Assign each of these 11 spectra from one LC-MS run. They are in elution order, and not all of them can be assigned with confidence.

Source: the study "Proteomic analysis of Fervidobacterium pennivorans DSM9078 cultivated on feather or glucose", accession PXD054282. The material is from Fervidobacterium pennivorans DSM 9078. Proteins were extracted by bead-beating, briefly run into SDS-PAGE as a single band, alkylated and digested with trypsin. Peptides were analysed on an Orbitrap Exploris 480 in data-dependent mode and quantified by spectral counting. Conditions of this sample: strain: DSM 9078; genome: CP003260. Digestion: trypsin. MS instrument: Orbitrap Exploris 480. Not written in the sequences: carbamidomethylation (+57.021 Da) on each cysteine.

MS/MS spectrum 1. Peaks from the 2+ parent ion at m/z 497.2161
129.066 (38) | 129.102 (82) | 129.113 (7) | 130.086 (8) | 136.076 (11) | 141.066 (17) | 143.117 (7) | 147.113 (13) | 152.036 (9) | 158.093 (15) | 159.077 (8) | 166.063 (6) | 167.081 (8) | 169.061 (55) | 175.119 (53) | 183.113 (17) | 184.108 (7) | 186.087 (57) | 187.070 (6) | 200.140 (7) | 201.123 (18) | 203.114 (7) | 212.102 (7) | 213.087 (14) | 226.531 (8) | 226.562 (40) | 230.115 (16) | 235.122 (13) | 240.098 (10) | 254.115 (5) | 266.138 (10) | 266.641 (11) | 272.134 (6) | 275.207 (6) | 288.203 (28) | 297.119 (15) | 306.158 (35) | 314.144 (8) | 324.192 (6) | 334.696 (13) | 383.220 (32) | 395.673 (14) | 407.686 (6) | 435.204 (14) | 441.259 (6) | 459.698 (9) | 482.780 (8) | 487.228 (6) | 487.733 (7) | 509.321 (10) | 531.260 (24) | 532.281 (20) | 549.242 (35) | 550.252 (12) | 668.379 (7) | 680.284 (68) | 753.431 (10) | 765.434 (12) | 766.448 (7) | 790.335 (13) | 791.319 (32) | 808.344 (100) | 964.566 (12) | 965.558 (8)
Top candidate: GQQMNEMR (99%)
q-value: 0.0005 | Protein match: Zn-dependent protease-like protein (Ferpe_1908, H9UEL4) | Precursor neutral mass: 992.418 Da
Peak annotations:
129.113: R immonium
158.093: a2
169.061: b2-17
175.119: y1
186.087: b2
297.119: b3-17
306.158: y2
314.144: b3
395.673: y6-18^2
435.204: y3
459.698: y7-18^2
549.242: y4
680.284: y5
790.335: y6-18
791.319: y6-17
808.344: y6

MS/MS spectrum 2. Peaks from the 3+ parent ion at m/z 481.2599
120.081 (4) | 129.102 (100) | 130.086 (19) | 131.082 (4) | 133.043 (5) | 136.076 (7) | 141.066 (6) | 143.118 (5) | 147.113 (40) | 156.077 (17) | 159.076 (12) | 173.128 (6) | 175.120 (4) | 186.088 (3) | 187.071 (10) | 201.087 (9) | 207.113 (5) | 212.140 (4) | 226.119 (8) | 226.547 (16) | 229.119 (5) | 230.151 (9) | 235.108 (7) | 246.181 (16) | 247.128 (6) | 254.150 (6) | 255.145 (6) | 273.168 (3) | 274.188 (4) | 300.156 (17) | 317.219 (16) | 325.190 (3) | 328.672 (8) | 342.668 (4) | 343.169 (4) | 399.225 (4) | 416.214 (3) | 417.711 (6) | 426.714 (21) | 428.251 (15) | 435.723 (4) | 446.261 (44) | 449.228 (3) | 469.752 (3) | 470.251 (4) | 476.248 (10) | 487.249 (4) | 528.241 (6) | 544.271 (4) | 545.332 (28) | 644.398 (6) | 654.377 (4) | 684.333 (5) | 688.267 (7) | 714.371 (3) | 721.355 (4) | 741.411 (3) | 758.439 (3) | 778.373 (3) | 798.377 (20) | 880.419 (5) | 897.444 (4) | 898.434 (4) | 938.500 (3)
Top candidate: TKGEAGT[Dehydrated]GNVVEAVK (85%)
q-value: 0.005 | Protein match: Pyridoxal 5'-phosphate synthase subunit PdxS (pdxS, H9UEX8) | Precursor neutral mass: 1440.758 Da
Peak annotations:
129.102: y1-18
130.086: y1-17
141.066: internal-GT[Dehydrated]
147.113: y1
159.076: internal-GE-28
187.071: internal-GE
201.087: internal-EA
212.140: b2-18
229.119: internal-VE
230.151: b2
246.181: y2
273.168: y5^2
300.156: internal-VEA
317.219: y3
342.668: b8^2
399.225: y8-18^2
416.214: b4
428.251: y4-18
446.261: y4
449.228: b10^2
469.752: y10-17^2
487.249: b5
544.271: b6
545.332: y5
644.398: y6
684.333: b8
741.411: y7-17
758.439: y7
798.377: b9
880.419: b10-17
897.444: b10
938.500: y10-17

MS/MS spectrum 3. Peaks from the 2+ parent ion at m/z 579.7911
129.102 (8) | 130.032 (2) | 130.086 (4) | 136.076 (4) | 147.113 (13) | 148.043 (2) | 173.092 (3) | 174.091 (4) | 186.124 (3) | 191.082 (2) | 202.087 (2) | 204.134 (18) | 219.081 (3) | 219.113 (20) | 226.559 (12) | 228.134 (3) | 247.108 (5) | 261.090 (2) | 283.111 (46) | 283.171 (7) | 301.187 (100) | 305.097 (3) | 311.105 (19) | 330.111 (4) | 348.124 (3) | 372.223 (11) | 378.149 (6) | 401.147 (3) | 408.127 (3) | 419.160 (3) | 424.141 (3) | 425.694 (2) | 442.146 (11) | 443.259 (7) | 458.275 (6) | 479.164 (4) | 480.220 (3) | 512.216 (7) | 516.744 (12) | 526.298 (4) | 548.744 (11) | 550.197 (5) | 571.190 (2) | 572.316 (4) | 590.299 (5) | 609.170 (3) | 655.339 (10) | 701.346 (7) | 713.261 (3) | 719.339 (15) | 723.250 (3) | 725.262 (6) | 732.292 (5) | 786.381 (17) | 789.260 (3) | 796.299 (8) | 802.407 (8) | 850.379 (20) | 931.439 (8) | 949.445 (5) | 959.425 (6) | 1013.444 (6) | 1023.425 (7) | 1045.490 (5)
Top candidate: INETENPVSR (90%)
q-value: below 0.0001 | Protein match: Phosphoesterase (MutT family) (Ferpe_1972, H9UES7) | Precursor neutral mass: 1157.568 Da
Peak annotations:
228.134: b2
458.275: y4
572.316: y5
701.346: y6
802.407: y7
931.439: y8
1045.490: y9

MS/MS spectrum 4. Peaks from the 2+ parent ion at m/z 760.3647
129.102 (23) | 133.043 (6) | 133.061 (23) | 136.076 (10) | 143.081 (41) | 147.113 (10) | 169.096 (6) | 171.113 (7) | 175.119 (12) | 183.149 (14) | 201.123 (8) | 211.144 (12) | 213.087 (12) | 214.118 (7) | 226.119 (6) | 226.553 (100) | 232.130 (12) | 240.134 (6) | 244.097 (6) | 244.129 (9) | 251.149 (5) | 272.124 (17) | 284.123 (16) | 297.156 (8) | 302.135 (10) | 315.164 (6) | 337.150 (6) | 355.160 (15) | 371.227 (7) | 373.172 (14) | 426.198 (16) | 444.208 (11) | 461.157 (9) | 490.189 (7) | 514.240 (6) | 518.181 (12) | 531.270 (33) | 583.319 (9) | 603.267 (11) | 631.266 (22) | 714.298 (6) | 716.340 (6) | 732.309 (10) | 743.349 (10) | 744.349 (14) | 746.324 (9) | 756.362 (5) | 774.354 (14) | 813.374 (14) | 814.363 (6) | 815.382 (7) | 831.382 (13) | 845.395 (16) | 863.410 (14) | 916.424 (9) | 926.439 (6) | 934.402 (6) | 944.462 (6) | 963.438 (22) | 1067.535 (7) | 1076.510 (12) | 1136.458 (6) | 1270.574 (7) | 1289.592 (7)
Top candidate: AAETALGYCHITVN (99%)
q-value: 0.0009 | Protein match: Serine hydroxymethyltransferase (glyA, H9UAC1) | Precursor neutral mass: 1518.715 Da
Peak annotations:
133.043: C(cam) immonium
133.061: y1
136.076: Y immonium
143.081: b2
214.118: y2-18
232.130: y2
244.129: a3
272.124: b3
284.123: internal-AET-18
302.135: internal-AET
315.164: y3-18
355.160: b4-18
373.172: b4
426.198: b5-18
444.208: b5
461.157: internal-YCH
518.181: internal-GYCH
583.319: y5
743.349: y6
963.438: y8
1076.510: y9

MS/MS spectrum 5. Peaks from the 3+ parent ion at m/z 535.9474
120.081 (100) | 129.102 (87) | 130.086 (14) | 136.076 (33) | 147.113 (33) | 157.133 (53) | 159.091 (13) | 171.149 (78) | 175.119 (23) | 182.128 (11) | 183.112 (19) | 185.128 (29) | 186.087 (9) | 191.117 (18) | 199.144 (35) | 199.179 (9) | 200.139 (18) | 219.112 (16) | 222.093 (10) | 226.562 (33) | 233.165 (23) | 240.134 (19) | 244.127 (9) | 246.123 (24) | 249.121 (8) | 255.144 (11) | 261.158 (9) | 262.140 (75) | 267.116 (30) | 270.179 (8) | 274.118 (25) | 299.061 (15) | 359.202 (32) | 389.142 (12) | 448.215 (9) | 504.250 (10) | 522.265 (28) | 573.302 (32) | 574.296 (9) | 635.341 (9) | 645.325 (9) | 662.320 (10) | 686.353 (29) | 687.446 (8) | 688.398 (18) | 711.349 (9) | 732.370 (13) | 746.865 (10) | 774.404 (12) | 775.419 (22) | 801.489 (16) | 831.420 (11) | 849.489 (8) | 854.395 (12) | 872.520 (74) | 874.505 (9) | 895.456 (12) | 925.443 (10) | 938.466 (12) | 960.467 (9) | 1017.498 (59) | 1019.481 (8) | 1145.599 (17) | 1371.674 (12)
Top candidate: LAFEKGEVD[Dehydrated]IYSPR (90%)
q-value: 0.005 | Protein match: ABC-type dipeptide transport system, periplasmic component (Ferpe_1837, H9UEE5) | Precursor neutral mass: 1604.820 Da
Peak annotations:
120.081: F immonium
136.076: Y immonium
157.133: a2
175.119: y1
185.128: b2
255.144: y2-17
359.202: y3
504.250: y4-18
522.265: y4
573.302: y10^2
635.341: y5
711.349: y12^2
732.370: y6
746.865: y13^2
831.420: y7
960.467: y8
1017.498: y9
1145.599: y10

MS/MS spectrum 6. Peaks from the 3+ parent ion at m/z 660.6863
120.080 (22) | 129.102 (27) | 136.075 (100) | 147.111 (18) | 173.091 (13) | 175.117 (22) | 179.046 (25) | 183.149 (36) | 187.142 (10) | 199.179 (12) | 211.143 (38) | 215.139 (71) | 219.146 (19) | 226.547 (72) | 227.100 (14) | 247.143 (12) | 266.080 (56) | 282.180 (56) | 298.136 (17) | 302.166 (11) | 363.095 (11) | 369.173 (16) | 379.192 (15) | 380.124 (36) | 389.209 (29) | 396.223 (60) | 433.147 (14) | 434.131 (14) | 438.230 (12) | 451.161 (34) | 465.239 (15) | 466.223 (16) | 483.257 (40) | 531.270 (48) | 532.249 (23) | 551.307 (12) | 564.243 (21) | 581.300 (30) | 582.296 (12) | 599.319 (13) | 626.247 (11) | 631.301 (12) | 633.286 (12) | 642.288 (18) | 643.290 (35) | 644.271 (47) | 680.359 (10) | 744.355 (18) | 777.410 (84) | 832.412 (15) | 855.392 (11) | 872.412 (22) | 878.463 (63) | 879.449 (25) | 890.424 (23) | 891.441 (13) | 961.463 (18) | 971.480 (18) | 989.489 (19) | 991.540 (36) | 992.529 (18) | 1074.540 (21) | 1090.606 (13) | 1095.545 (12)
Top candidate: EAGKNVYQVITPEAAYVK (90%)
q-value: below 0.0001 | Protein match: 5'-nucleotidase/2',3'-cyclic phosphodiesterase-like hydrolase (Ferpe_0915, H9UBY3) | Precursor neutral mass: 1979.037 Da
Peak annotations:
129.102: y1-18
136.075: Y immonium
147.111: y1
173.091: a2
298.136: internal-PEA
369.173: b4-17
389.209: y7^2
551.307: y5
581.300: b6-18
582.296: b6-17
599.319: b6
631.301: internal-PEAAYV
680.359: y6
744.355: b7-18
777.410: y7
872.412: b8-18
878.463: y8
890.424: b8
971.480: b9-18
989.489: b9
991.540: y9
1090.606: y10

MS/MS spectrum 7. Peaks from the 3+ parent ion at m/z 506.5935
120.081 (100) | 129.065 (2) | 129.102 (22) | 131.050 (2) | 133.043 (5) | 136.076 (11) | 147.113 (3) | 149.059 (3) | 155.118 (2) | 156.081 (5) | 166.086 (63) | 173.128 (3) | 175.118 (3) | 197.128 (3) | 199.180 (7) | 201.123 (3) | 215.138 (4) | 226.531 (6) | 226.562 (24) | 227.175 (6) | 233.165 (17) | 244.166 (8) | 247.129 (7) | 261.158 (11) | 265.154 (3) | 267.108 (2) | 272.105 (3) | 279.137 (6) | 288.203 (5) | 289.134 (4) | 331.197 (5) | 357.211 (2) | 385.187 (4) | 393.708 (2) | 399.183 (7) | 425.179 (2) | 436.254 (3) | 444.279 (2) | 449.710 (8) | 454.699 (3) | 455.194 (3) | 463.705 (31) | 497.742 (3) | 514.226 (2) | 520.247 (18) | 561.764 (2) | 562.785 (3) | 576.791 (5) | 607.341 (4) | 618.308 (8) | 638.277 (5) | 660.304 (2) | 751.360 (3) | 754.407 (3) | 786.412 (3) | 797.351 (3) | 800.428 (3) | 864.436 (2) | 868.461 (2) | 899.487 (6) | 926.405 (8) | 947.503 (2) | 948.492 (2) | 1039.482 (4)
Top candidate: CKLEEHEILTVF (99%)
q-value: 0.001 | Protein match: DAK2 domain fusion protein YloV (Ferpe_0055, H9U9M4) | Precursor neutral mass: 1516.759 Da
Peak annotations:
120.081: F immonium
133.043: a1
166.086: y1
173.128: internal-TV-28
197.128: internal-LT-18
199.180: internal-IL-28
201.123: internal-TV
215.138: internal-LT
227.175: internal-IL
265.154: y2
267.108: internal-EH
272.105: b2-17
289.134: b2
385.187: b3-17
399.183: b6^2
454.699: b7-18^2
455.194: b7-17^2
463.705: b7^2
514.226: b4-17
520.247: b8^2
576.791: b9^2
618.308: b10-18^2
660.304: b5
797.351: b6
926.405: b7
1039.482: b8

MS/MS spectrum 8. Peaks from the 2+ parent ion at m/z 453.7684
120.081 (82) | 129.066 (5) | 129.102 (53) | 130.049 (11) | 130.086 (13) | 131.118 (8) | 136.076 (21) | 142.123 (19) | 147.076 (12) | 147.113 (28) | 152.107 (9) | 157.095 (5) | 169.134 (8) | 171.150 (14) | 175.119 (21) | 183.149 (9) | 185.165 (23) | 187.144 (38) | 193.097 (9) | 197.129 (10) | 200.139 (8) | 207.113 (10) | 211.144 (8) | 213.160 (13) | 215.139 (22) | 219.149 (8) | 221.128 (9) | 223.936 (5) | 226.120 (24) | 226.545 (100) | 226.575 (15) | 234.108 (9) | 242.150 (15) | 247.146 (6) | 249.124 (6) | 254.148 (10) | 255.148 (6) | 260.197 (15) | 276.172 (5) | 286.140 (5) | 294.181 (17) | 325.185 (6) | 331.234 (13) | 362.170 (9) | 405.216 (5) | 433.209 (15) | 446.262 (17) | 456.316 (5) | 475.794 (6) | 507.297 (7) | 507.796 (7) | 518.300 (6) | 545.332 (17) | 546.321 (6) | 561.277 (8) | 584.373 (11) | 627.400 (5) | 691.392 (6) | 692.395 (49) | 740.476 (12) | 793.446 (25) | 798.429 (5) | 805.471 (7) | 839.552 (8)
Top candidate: LTFVDALK (99%)
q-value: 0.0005 | Protein match: Glutamine synthetase, type I (Ferpe_1870, H9UEH6) | Precursor neutral mass: 905.522 Da
Peak annotations:
120.081: F immonium
129.102: y1-18
130.086: y1-17
147.113: y1
187.144: a2
197.129: b2-18
215.139: b2
260.197: y2
286.140: internal-VDA
331.234: y3
362.170: internal-FVD
433.209: internal-FVDA
446.262: y4
545.332: y5
692.395: y6
793.446: y7

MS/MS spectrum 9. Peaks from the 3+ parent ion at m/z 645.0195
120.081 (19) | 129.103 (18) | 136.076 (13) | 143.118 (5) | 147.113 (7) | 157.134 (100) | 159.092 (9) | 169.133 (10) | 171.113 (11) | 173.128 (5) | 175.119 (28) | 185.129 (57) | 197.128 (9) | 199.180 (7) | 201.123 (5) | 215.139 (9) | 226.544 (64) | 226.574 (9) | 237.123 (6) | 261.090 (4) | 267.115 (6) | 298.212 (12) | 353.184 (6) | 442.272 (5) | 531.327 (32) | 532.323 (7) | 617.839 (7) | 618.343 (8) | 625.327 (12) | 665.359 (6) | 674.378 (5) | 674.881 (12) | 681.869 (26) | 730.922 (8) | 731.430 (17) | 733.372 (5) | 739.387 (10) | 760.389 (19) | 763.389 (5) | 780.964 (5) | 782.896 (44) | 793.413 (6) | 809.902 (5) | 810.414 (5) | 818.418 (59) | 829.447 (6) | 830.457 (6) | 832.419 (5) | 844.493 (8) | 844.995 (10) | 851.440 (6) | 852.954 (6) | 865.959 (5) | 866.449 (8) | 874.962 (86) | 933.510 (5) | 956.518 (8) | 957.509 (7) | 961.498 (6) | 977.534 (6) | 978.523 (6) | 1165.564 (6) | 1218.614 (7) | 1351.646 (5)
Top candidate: unassigned
Precursor neutral mass: 1932.037 Da

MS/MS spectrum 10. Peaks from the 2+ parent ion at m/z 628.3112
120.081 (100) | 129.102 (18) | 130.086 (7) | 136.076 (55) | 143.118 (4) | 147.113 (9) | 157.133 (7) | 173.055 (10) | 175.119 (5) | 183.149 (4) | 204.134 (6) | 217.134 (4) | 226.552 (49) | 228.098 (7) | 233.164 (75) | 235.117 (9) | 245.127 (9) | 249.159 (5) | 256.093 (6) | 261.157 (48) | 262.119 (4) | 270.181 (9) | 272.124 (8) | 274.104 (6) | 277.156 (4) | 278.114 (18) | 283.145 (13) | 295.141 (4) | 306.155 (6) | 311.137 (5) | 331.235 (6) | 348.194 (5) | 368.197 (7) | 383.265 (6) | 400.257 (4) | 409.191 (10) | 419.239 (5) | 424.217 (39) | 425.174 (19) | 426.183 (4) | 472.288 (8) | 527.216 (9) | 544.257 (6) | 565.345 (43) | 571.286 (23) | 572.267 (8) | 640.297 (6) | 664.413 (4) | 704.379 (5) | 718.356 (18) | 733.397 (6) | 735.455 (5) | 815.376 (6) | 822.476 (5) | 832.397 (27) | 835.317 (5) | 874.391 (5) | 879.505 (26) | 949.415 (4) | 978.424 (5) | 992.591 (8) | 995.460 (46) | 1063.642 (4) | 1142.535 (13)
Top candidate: IFYNFFYGGK (99%)
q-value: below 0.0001 | Protein match: ABC-type Fe3+-hydroxamate transport system, periplasmic component (Ferpe_0795, H9UBL8) | Precursor neutral mass: 1254.608 Da
Peak annotations:
120.081: F immonium
129.102: y1-18
130.086: y1-17
136.076: Y immonium
147.113: y1
204.134: y2
233.164: a2
261.157: b2
262.119: internal-NF
278.114: internal-YN
283.145: internal-FY-28
295.141: internal-FF
311.137: internal-FY
424.217: b3
571.286: y5
718.356: y6
815.376: b6-17
832.397: b6
978.424: b7-17
995.460: b7
1142.535: y9

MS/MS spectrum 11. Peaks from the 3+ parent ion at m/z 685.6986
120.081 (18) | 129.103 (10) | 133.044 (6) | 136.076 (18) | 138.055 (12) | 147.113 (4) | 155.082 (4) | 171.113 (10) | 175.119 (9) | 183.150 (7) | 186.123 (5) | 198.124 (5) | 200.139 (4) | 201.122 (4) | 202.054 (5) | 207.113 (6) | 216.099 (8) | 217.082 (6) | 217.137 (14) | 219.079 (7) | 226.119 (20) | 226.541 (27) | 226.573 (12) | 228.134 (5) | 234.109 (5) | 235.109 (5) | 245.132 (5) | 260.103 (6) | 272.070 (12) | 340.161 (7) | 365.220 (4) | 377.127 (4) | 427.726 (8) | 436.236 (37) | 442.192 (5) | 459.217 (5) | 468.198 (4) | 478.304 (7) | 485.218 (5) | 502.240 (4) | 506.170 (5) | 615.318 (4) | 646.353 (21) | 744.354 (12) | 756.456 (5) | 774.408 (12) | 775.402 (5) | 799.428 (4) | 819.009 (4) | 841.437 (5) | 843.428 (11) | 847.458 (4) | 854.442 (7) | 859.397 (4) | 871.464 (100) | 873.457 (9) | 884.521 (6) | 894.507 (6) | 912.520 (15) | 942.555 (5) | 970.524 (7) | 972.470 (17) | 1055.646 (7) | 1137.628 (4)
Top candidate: MIAGELEVELVPQGTLAER (99%)
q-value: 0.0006 | Protein match: 3-oxoacid CoA-transferase, A subunit (Ferpe_0536, H9UAY1) | Precursor neutral mass: 2054.074 Da
Peak annotations:
175.119: y1
198.124: internal-PQ-28
217.137: a2
226.119: internal-PQ
245.132: b2
427.726: y8-17^2
436.236: y8^2
502.240: b5
615.318: b6
646.353: y6
744.354: b7
774.408: y7
843.428: b8
854.442: y8-17
871.464: y8
970.524: y9
972.470: b9